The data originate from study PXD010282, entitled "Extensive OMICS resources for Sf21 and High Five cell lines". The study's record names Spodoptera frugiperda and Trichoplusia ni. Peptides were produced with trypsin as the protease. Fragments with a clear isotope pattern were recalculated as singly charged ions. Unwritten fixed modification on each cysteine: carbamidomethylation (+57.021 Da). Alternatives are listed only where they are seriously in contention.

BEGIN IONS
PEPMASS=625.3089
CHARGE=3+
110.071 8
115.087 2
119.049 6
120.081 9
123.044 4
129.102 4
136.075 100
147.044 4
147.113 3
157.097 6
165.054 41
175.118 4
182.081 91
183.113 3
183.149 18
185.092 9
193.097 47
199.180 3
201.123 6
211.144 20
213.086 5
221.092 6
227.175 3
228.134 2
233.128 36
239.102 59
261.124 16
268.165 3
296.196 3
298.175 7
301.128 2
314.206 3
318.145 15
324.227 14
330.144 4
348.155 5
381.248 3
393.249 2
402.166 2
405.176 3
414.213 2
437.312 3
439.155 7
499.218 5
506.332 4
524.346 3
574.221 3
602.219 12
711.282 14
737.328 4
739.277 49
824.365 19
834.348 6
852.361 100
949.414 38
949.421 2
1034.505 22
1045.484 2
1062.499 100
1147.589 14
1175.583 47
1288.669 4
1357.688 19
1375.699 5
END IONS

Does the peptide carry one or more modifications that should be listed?
Negative.

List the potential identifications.
DGEHYHIPLLLSPYGY (confidence 0.99)

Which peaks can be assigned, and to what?
110.071 imm. H
136.075 imm. Y
157.097 int. SP-28
182.081 y1
183.113 int. LS-18
183.149 int. IP-28
185.092 int. SP
199.180 int. LL-28
201.123 int. LS
211.144 int. IP
221.092 y2-18
227.175 int. LL
233.128 int. PY-28
239.102 y2
261.124 int. PY
296.196 int. LLS-18
298.175 int. LSP
301.128 int. HY
314.206 int. LLS
318.145 int. PYG
324.227 int. IPL
330.144 int. SPY-18
348.155 int. SPY
402.166 y3
405.176 int. SPYG
414.213 int. YHI
437.312 int. IPLL
439.155 b4
499.218 y4
524.346 int. PLLLS
574.221 a5
602.219 b5
711.282 a6
739.277 b6
824.365 a7
834.348 b7-18
852.361 b7
949.414 b8
1034.505 a9
1062.499 b9
1147.589 a10
1175.583 b10
1288.669 b11
1357.688 b12-18
1375.699 b12